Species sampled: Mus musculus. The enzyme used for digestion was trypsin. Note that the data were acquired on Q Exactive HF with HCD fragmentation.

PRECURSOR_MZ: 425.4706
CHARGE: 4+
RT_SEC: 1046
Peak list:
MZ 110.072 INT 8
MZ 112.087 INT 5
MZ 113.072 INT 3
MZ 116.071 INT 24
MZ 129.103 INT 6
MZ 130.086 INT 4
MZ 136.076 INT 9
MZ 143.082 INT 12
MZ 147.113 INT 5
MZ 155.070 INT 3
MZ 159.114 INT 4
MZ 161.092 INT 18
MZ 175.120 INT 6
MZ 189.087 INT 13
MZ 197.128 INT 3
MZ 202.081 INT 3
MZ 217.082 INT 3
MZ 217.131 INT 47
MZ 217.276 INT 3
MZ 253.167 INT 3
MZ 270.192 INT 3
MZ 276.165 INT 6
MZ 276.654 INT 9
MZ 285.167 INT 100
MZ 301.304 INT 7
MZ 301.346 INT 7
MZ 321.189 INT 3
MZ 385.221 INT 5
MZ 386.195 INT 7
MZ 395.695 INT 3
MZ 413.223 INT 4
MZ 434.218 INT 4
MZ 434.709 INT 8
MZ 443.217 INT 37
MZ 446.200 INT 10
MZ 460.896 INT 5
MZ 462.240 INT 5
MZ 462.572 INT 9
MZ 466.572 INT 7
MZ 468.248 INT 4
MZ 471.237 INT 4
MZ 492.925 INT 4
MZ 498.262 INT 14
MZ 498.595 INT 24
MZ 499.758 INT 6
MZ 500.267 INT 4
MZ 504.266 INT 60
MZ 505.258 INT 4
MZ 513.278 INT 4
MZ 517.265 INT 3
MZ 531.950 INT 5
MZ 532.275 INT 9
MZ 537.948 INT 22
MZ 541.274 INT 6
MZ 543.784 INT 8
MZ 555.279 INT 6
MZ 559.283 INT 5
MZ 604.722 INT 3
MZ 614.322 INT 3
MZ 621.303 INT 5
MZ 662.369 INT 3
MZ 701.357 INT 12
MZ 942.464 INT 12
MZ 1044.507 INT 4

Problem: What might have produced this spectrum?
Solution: STLRDQINSDHRTR 99%

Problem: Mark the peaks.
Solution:
110.072 immonium H
112.087 immonium R-NH3
161.092 a2
175.120 y1
189.087 b2
202.081 NS internal
270.192 LR internal
276.165 y2
276.654 y4-NH3++
285.167 y4++
385.221 LRD internal
386.195 y6++
434.709 y7-NH3++
443.217 y7++
466.572 y11+++
499.758 y8++
504.266 y12+++
513.278 LRDQ internal
537.948 y13+++
621.303 y10++
701.357 b6

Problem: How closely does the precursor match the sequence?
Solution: Error in ppm: -1.4 (calculated m/z 425.4712).

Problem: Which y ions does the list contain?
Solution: y1, y2, y4, y6, y7, y8, y10, y11, y12 and y13.

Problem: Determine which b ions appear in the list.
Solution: b2 and b6.